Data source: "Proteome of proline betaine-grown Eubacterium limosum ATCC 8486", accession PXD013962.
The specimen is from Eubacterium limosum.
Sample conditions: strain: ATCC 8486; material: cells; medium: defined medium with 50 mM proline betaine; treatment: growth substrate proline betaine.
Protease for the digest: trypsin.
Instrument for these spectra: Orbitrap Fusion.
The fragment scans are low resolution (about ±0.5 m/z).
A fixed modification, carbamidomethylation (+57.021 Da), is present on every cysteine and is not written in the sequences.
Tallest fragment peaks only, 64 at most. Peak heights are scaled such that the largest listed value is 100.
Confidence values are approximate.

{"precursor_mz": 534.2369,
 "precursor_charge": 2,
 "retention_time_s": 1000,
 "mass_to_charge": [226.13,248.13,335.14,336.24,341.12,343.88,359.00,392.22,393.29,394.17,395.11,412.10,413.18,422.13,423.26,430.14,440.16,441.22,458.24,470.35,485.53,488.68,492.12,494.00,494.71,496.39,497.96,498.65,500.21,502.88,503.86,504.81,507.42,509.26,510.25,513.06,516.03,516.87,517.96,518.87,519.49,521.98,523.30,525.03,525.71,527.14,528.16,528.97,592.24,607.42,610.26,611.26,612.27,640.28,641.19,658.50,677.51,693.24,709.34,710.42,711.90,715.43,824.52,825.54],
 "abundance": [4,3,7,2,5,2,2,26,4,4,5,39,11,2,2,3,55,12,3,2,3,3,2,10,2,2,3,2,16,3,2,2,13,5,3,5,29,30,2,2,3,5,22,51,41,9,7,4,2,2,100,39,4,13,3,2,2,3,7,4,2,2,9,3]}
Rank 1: ENDVSMGSTK
Estimated probability: 0.99
Modifications: none
Calculated mass: 1066.4601 Da
Explained intensity: 53%
Cleavages seen: 7 of 9
Order not shown by the fragments: E1-N2, T9-K10
Matched peaks:
226.13  b2-H2O
248.13  y2
335.14  y3
341.12  b3-H2O
392.22  y4
393.29  y4+i
430.14  a4
440.16  b4-H2O
458.24  b4
523.30  y5
525.03  precursor-H2O(2+)
527.14  b5-H2O
592.24  y6-H2O
610.26  y6
611.26  y6+i
709.34  y7
710.42  y7+i
824.52  y8
825.54  y8+i